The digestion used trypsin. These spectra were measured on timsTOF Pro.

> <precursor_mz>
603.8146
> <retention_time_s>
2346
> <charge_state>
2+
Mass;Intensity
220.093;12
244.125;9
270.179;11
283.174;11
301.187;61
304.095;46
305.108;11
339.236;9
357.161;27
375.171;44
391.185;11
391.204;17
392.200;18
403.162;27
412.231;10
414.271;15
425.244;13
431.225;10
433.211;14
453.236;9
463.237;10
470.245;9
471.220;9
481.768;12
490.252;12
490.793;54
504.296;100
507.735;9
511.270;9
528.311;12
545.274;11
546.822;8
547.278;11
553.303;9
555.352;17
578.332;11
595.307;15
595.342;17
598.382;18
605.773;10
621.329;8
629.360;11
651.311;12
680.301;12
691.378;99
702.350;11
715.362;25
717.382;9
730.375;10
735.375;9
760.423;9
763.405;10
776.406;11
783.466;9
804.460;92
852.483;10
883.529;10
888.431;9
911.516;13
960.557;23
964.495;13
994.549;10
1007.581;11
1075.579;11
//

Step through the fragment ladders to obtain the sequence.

The precursor is at m/z 603.8146, its charge is 2+, and its neutral mass is 1205.615 Da.

y-ion series, C-terminus onward, starting at 19.018 (water plus a proton):
y? 301.187: +282.169 = residues not identified by this step
y? 414.271: +113.084 = L/I
y? 528.311: +114.040 = N
y? 691.378: +163.067 = Y
y? 804.460: +113.082 = L/I
y? 960.557: +156.097 = a gap that could be R, or G + V
y? 1075.579: +115.022 = D
Last y -> MH+ (whole peptide): 131.04 = M

b ladder from the N-terminus, baseline proton = 1.007:
b? 304.095: +303.088 = residues not identified by this step
b? 403.162: +99.067 = V

Across the two ladders, b 304.095 to the complement of y 960.557: 57.02 = G

Reading, N- to C-terminus: MDGVLYNL<282.169> (unresolved stretches are given as masses). L stands for leucine or isoleucine, which have the same mass.

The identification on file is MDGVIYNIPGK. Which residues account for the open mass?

PGK accounts for the 282.169 gap (calc. 282.169).
Peptide mass: 1205.611 Da (calculated).

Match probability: 0.99
Assignments: 301.187 [y3], 414.271 [y4], 528.311 [y5], 691.378 [y6], 804.460 [y7], 960.557 [y9], 1075.579 [y10], 304.095 [b3], 403.162 [b4], 283.174 [y3-H2O], 888.431 [b8-H2O], 375.171 [a4], 595.307 [precursor-NH3^2], 270.179 [int. GVI]